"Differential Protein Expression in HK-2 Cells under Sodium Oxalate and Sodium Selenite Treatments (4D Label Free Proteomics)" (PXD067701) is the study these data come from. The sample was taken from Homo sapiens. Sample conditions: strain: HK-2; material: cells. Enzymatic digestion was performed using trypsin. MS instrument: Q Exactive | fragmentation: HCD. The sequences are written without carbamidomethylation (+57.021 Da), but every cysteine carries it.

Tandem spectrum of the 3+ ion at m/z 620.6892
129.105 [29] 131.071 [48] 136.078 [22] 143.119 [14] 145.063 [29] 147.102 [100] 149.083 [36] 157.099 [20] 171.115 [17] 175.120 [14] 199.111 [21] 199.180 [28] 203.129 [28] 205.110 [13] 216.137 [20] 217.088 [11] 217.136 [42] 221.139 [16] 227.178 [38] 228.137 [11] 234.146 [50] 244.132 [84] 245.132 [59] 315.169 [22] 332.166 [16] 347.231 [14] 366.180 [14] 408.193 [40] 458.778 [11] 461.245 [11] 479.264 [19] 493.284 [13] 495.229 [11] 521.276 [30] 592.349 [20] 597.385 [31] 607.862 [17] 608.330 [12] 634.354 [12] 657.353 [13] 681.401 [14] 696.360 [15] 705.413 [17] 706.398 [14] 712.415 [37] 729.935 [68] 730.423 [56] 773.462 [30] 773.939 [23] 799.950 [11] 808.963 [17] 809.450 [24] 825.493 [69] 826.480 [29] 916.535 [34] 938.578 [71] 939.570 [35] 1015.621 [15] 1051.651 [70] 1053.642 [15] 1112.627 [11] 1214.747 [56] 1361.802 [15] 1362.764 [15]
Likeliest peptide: SGVASPFYLIIDHLISK [99%]
Calculated monoisotopic mass: 1859.0193 Da
Error: +14.2 ppm
Intensity explained: 46%
Protein match: HEAT repeat-containing protein 1 (HEATR1, Q9H583)
Residues: 946-962
Species: Homo sapiens
Specificity: one end was not made by the enzyme
Residues whose order the peaks leave open: S1-G2, H13-L14, S16-K17
Marked peaks: 234.146 = y2, 347.231 = y3, 597.385 = y5, 712.415 = y6, 825.493 = y7, 938.578 = y8, 1051.651 = y9, 1214.747 = y10, 607.862 = y10^2+, 1361.802 = y11, 681.401 = y11^2+, 729.935 = y12^2+, 808.963 = y14^2+, 145.063 = b2, 244.132 = b3, 315.169 = b4, 799.950 = y14-18^2+, 216.137 = a3, 228.137 = internal GVA, 332.166 = internal SPF, 366.180 = internal IDH, 408.193 = internal PFY, 479.264 = internal IIDH, 495.229 = internal SPFY, 136.078 = imm Y